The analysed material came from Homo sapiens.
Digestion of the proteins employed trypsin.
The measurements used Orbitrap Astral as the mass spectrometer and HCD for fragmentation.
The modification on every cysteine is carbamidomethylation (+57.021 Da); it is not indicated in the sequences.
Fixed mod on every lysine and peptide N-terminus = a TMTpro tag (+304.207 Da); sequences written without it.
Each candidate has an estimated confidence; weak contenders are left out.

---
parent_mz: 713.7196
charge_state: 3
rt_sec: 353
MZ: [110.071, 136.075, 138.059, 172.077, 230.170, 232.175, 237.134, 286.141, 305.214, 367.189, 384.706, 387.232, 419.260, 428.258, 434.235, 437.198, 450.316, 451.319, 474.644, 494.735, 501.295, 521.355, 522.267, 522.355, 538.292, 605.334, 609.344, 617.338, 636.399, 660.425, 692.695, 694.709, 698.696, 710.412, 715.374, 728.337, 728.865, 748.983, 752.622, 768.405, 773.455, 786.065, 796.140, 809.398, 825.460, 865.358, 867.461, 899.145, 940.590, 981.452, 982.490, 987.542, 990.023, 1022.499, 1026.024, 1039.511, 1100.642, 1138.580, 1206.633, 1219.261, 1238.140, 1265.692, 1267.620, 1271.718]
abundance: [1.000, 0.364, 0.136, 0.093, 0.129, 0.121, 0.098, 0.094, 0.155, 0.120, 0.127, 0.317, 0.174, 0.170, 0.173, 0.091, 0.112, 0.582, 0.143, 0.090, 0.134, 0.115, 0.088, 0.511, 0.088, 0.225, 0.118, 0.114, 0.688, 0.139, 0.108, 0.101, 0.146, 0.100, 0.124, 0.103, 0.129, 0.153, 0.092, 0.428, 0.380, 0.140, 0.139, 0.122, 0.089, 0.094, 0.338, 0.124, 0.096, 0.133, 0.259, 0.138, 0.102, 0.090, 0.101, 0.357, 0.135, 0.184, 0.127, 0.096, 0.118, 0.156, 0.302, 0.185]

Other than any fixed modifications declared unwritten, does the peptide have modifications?
The answer is no.

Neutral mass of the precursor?
2138.137 Da. Working: subtract the proton mass 1.00728 from the m/z, then multiply by 3.

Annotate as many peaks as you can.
[(110.071, "imm H"), (136.075, "imm Y"), (237.134, "int(VH)"), (286.141, "int(GVE)"), (305.214, "cleaved tag"), (387.232, "y4++"), (419.260, "b1"), (428.258, "y5-NH3++"), (451.319, "y1"), (522.355, "y2"), (605.334, "b2"), (636.399, "y3"), (768.405, "b3"), (773.455, "y4"), (809.398, "b11++"), (867.461, "b4"), (982.490, "b5"), (1039.511, "b6"), (1100.642, "y7"), (1138.580, "b7"), (1267.620, "b8")]

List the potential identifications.
NWYVDGVEVHNAK 99%